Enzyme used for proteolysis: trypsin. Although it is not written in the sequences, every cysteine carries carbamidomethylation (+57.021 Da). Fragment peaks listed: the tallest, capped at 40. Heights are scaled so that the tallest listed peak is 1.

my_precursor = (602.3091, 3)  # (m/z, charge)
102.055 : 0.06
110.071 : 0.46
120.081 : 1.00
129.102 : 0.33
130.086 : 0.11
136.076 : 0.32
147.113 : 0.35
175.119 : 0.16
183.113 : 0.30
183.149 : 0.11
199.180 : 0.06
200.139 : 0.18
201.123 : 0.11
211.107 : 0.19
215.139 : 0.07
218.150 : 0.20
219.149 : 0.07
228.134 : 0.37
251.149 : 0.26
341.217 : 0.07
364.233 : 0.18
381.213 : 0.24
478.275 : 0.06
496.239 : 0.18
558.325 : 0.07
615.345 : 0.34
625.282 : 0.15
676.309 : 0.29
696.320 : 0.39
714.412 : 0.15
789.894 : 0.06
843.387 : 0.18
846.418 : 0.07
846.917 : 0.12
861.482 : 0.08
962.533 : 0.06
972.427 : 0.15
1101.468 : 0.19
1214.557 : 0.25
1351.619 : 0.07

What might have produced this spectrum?
- LNLLHLEEFAEDYAK | 99%

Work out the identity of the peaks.
m/z 147.113: y1
m/z 218.150: y2
m/z 381.213: y3
m/z 496.239: y4
m/z 625.282: y5
m/z 696.320: y6
m/z 843.387: y7
m/z 972.427: y8
m/z 1101.468: y9
m/z 1214.557: y10
m/z 1351.619: y11
m/z 676.309: y11 2+
m/z 846.418: y14 2+
m/z 228.134: b2
m/z 341.217: b3
m/z 962.533: b8
m/z 129.102: y1-H2O
m/z 130.086: y1-NH3
m/z 201.123: y2-NH3
m/z 211.107: b2-NH3
m/z 200.139: a2
m/z 251.149: internal-LH
m/z 364.233: internal-LLH
m/z 478.275: internal-NLLH
m/z 102.055: E immonium
m/z 110.071: H immonium
m/z 120.081: F immonium
m/z 136.076: Y immonium
m/z 846.917: y14 2+ isotope